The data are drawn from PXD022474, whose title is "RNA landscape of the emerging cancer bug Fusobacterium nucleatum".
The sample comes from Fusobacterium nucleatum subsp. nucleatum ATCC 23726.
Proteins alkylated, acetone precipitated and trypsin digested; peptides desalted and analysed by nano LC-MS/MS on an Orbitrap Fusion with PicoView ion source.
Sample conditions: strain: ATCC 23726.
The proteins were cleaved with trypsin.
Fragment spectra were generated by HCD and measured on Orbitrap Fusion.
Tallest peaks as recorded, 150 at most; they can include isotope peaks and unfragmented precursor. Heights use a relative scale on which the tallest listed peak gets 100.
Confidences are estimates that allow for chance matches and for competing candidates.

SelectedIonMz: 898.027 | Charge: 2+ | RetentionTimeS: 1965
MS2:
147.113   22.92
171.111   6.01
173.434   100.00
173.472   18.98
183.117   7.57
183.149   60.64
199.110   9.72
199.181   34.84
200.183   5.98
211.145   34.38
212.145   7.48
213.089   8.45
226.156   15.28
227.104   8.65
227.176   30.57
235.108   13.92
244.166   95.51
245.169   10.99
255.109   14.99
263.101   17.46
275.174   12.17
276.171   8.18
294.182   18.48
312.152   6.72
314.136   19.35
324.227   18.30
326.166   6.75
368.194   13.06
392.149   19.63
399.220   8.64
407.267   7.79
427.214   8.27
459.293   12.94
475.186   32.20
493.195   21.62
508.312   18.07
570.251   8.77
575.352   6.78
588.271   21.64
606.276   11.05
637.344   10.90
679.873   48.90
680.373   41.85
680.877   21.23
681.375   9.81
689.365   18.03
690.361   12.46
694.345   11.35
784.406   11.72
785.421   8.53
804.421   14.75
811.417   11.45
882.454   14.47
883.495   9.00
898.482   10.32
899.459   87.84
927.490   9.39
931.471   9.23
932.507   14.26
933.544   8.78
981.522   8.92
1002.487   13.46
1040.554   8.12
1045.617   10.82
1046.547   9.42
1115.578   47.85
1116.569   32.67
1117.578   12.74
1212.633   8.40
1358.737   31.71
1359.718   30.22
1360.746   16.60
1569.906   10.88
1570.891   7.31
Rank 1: IIPIPTDIKNDFALPK - 90%
Chemical formula: C85H139N19O23
Explained intensity: 32%
Cleavages seen: 9 of 15
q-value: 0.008
Source protein: Aminotransferase (aspC, D5RCE4)
Taxon: Fusobacterium nucleatum
Explained peaks: 147.113 y1; 244.166 y2; 575.352 y5; 804.421 y7; 932.507 y8; 1045.617 y9; 1358.737 y12; 679.873 y12^2; 227.176 b2; 324.227 b3; 226.156 y2-18; 199.181 a2; 314.136 internal-PTD; 200.183 a2+i; 245.169 y2+i; 680.373 y12^2+i; 680.877 y12^2+2i; 681.375 y12^2+3i